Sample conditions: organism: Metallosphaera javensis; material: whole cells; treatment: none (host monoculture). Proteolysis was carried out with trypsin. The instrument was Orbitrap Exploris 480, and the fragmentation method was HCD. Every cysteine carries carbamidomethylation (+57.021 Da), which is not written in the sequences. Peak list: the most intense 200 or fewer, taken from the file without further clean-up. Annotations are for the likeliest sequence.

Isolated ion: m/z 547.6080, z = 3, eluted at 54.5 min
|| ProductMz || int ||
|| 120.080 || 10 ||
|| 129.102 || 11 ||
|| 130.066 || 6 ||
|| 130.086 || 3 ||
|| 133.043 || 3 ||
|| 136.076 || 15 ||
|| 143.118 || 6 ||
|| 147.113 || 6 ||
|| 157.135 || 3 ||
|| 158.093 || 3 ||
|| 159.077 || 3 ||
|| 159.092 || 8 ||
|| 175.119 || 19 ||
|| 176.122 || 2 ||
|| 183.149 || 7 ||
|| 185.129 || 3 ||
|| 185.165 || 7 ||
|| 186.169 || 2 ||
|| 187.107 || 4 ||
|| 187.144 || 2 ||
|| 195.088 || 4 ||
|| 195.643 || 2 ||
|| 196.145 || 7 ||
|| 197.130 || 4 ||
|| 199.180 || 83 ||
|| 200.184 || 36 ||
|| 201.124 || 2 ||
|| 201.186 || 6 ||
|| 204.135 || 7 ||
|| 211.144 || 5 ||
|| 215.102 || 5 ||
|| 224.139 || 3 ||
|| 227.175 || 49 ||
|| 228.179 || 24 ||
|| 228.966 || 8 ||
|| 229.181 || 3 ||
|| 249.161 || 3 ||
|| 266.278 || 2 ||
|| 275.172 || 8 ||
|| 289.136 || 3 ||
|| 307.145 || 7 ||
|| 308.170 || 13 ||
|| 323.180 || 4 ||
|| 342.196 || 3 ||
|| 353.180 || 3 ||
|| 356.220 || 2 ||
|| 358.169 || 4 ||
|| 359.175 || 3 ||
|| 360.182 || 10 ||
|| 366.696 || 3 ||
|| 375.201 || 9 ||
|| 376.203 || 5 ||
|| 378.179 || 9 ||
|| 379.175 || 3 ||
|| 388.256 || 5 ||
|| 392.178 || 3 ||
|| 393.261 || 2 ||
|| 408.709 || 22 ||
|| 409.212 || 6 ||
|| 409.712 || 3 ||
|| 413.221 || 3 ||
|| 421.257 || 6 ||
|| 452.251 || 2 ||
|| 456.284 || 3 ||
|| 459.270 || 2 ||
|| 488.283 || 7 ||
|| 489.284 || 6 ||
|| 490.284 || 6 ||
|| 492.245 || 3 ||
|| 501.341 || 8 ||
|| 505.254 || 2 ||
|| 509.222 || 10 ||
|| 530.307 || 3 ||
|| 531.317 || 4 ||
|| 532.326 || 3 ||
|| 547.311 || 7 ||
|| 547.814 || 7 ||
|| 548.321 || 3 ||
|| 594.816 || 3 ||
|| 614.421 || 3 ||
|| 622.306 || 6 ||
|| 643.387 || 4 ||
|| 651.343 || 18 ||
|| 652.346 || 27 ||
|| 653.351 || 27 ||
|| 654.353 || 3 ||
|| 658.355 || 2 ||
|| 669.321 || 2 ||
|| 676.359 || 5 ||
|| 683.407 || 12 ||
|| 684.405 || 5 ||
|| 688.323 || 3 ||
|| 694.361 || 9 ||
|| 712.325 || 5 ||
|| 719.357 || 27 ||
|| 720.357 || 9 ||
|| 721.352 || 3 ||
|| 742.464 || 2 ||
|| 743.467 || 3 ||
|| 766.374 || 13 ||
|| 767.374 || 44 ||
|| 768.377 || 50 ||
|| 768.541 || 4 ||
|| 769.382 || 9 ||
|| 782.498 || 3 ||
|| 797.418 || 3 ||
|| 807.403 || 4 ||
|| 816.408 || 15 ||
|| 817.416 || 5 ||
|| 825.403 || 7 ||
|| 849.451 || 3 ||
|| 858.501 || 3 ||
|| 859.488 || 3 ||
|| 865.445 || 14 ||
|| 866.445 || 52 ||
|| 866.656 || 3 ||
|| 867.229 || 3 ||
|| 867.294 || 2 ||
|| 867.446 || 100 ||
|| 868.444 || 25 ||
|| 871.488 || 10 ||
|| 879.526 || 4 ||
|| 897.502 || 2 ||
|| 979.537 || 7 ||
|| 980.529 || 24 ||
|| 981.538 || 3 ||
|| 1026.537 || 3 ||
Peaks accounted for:
y1+: 147.113
y2+: 307.145
y3+: 378.179
y4+: 509.222
y5+: 622.306
y6+: 719.357
y6++: 360.182
y7+: 816.408
y7++: 408.709
b3+: 308.170
b4+: 421.257
b6+: 694.361
b7+: 825.403
y1-H2O+: 129.102
y1-NH3+: 130.086
b6-H2O+: 676.359
b7-H2O+: 807.403
a2+: 143.118
a4+: 393.261
C(cam) immonium: 133.043
W immonium: 159.092
y7++ M+1: 409.212
y7++ M+2: 409.712
y6+ M+1: 720.357
y7+ M+1: 817.416
What it could be: {"IGHIWSMPPLMACK": "firm"}
PTMs: only the fixed ones
Mass error: -0.9 ppm
Explained intensity: 18%
Bonds covered: 10 of 13
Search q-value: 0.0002
Probable co-eluting peptide: LLVDYLAER (2+), giving y1+ 175.119, b2+ 227.175, y3+ 375.201, y4+ 488.283, y5+ 651.343, y6+ 766.374, y7+ 865.445